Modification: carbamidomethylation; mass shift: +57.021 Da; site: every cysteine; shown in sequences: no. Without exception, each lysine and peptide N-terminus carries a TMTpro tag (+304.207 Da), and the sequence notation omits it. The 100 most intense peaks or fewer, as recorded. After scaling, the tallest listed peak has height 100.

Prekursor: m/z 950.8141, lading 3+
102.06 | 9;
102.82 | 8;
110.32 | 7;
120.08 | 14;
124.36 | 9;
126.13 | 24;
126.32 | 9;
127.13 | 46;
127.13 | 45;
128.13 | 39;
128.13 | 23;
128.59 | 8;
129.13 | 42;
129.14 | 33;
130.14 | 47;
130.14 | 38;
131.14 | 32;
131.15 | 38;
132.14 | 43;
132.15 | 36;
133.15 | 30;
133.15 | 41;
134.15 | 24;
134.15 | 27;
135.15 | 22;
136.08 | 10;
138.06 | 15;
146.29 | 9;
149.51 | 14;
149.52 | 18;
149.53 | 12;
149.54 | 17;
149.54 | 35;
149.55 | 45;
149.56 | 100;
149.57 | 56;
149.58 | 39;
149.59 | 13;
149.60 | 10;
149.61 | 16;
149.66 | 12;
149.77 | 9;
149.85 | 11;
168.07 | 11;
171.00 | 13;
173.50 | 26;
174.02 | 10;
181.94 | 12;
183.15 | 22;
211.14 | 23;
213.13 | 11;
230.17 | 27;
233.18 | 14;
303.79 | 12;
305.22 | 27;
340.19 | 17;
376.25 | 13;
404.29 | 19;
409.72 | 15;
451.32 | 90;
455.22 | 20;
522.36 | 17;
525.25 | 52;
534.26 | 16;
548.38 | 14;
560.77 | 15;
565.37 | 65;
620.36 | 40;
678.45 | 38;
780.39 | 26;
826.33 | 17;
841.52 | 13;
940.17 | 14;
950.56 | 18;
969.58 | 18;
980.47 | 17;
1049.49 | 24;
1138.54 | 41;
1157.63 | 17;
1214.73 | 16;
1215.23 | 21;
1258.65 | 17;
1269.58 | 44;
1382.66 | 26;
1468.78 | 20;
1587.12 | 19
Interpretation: VSECEASAMLPLECQYLNK, probability 0.99
Mods: only the fixed ones | Cleavages seen: 13 of 18 | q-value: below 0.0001 | Stretches of unproven order: S2-E3, E5-A6, S7-A8, P11-L12, E13-C14
Interpreted peaks: 102.06 is immonium E, 126.13 is reporter, 127.13 is reporter, 127.13 is reporter, 128.13 is reporter, 128.13 is reporter, 129.13 is reporter, 129.14 is reporter, 130.14 is reporter, 130.14 is reporter, 131.14 is reporter, 131.15 is reporter, 132.14 is reporter, 132.15 is reporter, 133.15 is reporter, 133.15 is reporter, 134.15 is reporter, 134.15 is reporter, 135.15 is reporter, 136.08 is immonium Y, 305.22 is tag ion, 340.19 is internal PLE, 404.29 is b1, 451.32 is y1, 565.37 is y2, 620.36 is b3, 678.45 is y3, 780.39 is b4, 841.52 is y4, 969.58 is y5, 980.47 is b6, 1049.49 is b7-H2O, 1138.54 is b8, 1258.65 is y7, 1269.58 is b9, 1468.78 is y9

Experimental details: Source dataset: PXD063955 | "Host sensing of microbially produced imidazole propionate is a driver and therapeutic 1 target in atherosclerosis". The sample was taken from Mus musculus. Digestion of the proteins employed trypsin. Precursors were fragmented using HCD; instrument: Orbitrap Fusion.